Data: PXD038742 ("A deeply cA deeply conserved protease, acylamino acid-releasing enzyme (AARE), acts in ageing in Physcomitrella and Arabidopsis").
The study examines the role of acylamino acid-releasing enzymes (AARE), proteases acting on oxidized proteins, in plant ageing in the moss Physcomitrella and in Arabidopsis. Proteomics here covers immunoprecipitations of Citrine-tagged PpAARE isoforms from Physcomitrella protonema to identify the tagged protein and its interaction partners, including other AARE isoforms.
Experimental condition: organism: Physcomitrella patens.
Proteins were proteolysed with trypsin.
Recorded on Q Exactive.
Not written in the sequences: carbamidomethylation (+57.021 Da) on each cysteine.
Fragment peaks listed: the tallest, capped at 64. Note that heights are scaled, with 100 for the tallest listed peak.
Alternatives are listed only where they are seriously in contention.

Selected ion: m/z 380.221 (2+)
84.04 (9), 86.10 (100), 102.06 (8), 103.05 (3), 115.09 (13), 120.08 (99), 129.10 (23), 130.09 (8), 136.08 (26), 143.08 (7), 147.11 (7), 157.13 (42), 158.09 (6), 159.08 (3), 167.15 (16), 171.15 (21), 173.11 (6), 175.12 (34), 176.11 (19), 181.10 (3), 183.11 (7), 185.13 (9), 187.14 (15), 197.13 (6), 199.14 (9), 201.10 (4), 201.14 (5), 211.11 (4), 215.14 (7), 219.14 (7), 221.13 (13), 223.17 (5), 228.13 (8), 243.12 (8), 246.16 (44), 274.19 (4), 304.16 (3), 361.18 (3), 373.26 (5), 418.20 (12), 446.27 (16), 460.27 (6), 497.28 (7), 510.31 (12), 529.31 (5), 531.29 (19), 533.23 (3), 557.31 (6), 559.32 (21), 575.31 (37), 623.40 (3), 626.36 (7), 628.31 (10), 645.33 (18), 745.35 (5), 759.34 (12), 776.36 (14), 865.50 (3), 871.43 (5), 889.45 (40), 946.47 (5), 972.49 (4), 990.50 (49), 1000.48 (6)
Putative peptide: ALEGTIR
Est. probability: 90%
Modified residues: none | Backbone bonds with an ion: 3 of 6 | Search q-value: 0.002 | Observed mass: 758.427 Da
Peak annotations:
mz,ion
86.10,imm L/I
157.13,a(2)
575.31,y(5)
175.12,y(1)
446.27,y(4)
185.13,b(2)
84.04,imm E-18
102.06,imm E
158.09,y(1)-17
557.31,y(5)-18
Likely co-fragmented peptide: AAEGGQLHVVR/3 at m/z 379.54, with b(2) 143.08, y(2) 274.19, y(3) 373.26, y(4) 510.31, y(5) 623.40, y(8) 865.50